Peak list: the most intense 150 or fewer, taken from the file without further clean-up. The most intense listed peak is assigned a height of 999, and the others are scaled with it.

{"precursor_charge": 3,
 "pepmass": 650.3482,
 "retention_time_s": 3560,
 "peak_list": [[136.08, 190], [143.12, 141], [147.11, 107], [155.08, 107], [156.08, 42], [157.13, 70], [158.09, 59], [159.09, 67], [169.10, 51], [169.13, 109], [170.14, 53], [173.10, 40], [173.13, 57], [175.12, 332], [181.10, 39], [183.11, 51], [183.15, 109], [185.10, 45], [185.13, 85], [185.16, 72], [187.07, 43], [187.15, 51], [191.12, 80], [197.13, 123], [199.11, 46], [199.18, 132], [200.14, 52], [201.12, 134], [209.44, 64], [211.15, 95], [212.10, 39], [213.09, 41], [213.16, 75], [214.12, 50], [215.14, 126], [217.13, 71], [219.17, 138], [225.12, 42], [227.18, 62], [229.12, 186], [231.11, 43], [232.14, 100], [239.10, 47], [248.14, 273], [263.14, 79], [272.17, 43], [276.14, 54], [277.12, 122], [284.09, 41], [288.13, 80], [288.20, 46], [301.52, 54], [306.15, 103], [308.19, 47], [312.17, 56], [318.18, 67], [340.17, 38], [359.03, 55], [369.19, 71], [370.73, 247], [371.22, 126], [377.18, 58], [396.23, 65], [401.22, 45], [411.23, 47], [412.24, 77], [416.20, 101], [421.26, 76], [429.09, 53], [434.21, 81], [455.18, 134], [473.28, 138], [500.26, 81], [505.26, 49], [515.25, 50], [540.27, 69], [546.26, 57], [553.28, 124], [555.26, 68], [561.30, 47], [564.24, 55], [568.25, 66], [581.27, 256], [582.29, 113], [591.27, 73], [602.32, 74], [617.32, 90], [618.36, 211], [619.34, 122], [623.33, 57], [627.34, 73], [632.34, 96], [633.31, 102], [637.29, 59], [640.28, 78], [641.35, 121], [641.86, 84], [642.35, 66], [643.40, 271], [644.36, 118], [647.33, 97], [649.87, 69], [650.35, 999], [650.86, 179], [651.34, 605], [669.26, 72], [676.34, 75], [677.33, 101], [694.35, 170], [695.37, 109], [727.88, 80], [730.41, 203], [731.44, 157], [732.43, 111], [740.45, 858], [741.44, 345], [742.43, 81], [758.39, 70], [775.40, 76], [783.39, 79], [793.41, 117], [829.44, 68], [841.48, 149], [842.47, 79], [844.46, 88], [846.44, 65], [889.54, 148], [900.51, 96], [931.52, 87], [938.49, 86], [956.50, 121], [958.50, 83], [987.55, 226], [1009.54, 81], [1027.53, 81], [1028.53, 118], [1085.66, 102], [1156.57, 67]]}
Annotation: 175.12 = y1 +R; 232.14 = y2 +G; 473.28 = y4 +QI; 643.40 = y6 +GI; 740.45 = y7 +P; 370.73 = y7++; 841.48 = y8 +T; 956.50 = y9 +D; 1027.53 = y10 +A; 1156.57 = y11 +E; 377.18 = b3 +(cam)-AFT; 434.21 = b4 +G; 581.27 = b5 +F; 694.35 = b6 +I; 158.09 = y1-NH3; 412.24 = y8-H2O++; 938.49 = y9-H2O; 1009.54 = y10-H2O; 619.34 = y12-H2O++; 416.20 = b4-H2O; 676.34 = b6-H2O; 775.40 = b7-H2O; 248.14 = a2; 553.28 = a5; 288.13 = int(FTG-H2O); 306.15 = int(FTG); 318.18 = int(GFI); 396.23 = int(PGIQ); 741.44 = y7 M+1
Candidate sequences:
* (cam)-AFTGFIVEADTPGIQIGR	moderate, 70%
Neutral mass: 1948.023 Da

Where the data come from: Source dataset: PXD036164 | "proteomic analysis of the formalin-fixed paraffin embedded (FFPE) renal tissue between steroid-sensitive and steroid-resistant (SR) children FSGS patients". Organism(s): Homo sapiens. Recorded for this sample: material: kidney biopsy, formalin-fixed paraffin-embedded; clinical group: focal segmental glomerulosclerosis (children). The protease used was trypsin. Fragmentation by HCD; spectra measured on Q Exactive HF.